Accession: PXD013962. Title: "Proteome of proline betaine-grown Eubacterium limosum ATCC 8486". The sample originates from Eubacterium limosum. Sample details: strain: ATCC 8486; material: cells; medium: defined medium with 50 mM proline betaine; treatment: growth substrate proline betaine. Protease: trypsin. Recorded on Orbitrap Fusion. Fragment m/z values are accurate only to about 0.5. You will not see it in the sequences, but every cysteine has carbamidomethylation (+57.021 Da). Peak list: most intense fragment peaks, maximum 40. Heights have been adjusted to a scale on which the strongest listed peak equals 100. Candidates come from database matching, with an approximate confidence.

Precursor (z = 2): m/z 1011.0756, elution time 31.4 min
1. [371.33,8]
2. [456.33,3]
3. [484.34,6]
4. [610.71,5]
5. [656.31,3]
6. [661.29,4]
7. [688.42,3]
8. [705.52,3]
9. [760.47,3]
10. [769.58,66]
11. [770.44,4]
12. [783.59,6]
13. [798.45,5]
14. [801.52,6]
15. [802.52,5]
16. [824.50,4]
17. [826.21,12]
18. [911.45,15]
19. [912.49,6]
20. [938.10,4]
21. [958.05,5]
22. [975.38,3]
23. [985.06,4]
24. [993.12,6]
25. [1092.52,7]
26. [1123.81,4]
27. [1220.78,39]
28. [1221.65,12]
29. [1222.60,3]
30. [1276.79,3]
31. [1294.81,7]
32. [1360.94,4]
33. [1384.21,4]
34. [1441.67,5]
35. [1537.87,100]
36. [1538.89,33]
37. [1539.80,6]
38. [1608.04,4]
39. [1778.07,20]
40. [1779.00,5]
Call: ISGLLPGYPLVLHGSSSVPK
Assignment confidence: 0.99
Mods: none; Theoretical neutral mass: 2020.1357 Da; Share of listed intensity explained: 81%; Observed mass: 2020.137 Da; Order not shown by the fragments: I1-L4, P6-Y8, L10-V11, G14-V18
Fragment assignments:
mz,ion
371.33,b4
456.33,a5
484.34,b5
661.29,y7
760.47,y15-H2O++
769.58,y15++
783.59,b8-H2O
798.45,y8
801.52,b8
826.21,y16++
911.45,y9
912.49,y9 M+1
938.10,b19++
1123.81,y11
1220.78,y12
1221.65,y12 M+1
1360.94,b13
1537.87,y15
1538.89,y15 M+1
1778.07,b18
1779.00,b18 M+1